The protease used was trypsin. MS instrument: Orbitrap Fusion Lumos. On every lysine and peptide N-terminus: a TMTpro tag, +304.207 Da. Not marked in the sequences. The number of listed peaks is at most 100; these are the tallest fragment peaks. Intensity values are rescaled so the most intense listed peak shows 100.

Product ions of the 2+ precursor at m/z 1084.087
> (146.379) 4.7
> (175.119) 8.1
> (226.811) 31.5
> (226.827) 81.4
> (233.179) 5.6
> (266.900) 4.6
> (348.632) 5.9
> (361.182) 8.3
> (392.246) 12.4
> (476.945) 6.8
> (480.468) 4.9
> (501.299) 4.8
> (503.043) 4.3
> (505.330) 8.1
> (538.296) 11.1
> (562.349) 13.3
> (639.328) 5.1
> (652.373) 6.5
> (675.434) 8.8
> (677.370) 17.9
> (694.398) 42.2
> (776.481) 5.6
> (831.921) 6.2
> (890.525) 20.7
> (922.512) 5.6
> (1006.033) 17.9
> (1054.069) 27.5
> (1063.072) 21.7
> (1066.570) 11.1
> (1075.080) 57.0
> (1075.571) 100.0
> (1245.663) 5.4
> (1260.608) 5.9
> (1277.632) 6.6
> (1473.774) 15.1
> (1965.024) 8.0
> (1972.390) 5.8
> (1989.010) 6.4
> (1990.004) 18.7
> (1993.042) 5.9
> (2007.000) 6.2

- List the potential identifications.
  {"SLGITNPEEIDRYSLR": "99%"}

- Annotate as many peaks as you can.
  175.119: y1
538.296: y4
694.398: y5
922.512: y7
639.328: y10^2
831.921: y14^2
392.246: b1
505.330: b2
562.349: b3
675.434: b4
776.481: b5
890.525: b6
1245.663: b9
1473.774: b11
1993.042: b15
677.370: y5-NH3
1075.080: prec-H2O^2
1075.571: prec-NH3^2

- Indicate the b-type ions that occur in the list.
  b1, b2, b3, b4, b5, b6, b9, b11 and b15.

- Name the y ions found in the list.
  y1, y4, y5, y7, y10 and y14.

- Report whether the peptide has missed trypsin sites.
  The missed-cleavage count is 1, with no cut after R12.

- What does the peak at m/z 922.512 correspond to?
  The identity of the m/z 922.512 peak is y7: the last 7 residues (IDRYSLR), charge 1+.